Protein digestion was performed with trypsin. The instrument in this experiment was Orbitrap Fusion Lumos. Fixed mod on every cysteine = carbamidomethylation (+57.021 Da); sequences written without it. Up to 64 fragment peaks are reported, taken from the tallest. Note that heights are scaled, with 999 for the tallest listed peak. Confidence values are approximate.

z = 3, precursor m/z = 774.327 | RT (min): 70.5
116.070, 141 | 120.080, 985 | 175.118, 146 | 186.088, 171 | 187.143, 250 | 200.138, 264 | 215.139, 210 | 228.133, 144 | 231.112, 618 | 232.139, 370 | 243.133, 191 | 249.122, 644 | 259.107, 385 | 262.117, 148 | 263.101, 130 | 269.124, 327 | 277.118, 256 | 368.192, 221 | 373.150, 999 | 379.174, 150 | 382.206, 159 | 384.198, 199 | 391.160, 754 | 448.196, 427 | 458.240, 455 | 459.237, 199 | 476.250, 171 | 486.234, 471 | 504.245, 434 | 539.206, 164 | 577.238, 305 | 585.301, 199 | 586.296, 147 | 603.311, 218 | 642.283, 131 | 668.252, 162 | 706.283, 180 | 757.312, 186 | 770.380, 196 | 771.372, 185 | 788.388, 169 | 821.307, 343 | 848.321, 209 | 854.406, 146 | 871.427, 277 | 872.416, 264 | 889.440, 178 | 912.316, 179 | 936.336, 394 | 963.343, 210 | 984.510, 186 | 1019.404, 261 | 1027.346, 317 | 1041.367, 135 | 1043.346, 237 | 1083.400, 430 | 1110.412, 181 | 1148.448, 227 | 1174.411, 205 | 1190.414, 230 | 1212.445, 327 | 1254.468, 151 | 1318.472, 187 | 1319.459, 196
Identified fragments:
y1+	175.12
y6-H2O+	642.28
b11-NH3+	1190.41
b13-NH3+	1318.47
Putative peptide: DDDDINDVASM[+15.9949]AGVNLSEES[-18.0106]AR (prob. 10%); or DDDDINDVASM[+15.9949]AGVNLS[-18.0106]EESAR (prob. 5%); or DDDDINDVASM[+15.9949]AGVNLSE[-18.0106]ESAR (prob. 5%); or DDDDINDVASM[+15.9949]AGVNLSEE[-18.0106]SAR (prob. 5%)